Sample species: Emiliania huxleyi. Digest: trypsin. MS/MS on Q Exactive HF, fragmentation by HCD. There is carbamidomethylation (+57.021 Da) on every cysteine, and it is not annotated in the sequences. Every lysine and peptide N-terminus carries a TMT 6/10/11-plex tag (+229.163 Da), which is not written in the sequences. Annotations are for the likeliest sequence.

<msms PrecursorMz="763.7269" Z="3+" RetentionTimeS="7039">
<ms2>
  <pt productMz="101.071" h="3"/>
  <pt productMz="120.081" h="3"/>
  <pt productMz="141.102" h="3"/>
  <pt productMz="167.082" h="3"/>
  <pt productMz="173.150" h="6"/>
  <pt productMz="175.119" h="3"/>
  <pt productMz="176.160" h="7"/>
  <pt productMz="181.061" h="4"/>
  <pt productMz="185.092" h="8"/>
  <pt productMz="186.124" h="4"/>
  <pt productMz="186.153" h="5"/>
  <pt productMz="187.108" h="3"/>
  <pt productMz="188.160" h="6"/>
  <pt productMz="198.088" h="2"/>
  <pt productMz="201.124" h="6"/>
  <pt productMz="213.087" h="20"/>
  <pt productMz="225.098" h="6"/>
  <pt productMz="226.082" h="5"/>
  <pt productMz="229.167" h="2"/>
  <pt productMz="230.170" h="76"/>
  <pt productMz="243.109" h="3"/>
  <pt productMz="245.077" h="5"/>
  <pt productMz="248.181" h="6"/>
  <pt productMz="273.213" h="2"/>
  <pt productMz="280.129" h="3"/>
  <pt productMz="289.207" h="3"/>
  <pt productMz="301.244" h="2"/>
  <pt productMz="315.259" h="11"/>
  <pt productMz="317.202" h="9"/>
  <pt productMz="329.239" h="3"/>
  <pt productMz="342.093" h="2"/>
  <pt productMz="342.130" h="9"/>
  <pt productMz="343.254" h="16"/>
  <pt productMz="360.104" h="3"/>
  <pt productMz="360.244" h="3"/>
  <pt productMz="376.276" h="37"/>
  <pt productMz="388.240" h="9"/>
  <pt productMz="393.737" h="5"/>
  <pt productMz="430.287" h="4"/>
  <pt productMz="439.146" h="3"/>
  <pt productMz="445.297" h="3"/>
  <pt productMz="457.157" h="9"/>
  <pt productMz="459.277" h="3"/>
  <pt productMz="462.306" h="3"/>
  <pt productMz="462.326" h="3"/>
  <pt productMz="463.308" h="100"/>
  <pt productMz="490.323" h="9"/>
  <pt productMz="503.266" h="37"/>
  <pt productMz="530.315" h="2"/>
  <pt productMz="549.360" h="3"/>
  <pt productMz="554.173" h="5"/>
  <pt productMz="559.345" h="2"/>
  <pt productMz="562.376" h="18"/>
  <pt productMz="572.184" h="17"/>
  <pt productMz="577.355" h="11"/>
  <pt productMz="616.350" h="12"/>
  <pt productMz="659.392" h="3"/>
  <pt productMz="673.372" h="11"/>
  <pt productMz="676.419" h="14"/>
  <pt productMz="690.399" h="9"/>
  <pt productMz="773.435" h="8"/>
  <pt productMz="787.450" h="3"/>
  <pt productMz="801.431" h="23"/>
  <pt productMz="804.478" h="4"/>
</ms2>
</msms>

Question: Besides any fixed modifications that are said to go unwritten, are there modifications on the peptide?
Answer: No modification to report.

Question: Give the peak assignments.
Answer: [(376.276, "y1"), (463.308, "y2"), (562.376, "y3"), (676.419, "y4"), (804.478, "y5"), (317.202, "b1"), (388.240, "b2"), (503.266, "b3"), (616.350, "b4"), (673.372, "b5"), (801.431, "b6"), (445.297, "y2-H2O"), (659.392, "y4-NH3"), (787.450, "y5-NH3"), (393.737, "y5-H2O^2+"), (289.207, "a1"), (360.244, "a2"), (773.435, "a6"), (185.092, "internal PD-CO"), (187.108, "internal VS"), (213.087, "internal PD"), (243.109, "internal QN"), (245.077, "internal DE"), (342.093, "internal DED-H2O"), (342.130, "internal PDE"), (360.104, "internal DED"), (457.157, "internal PDED"), (572.184, "internal PDEDD"), (101.071, "imm Q"), (230.170, "tag ion")]

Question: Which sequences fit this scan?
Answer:
- SADLGQPDEDDIQNVSK (0.99)

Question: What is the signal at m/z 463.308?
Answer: Ion: y2. m/z: 463.308. Corresponds to the last 2 residues (SK), charge 1+.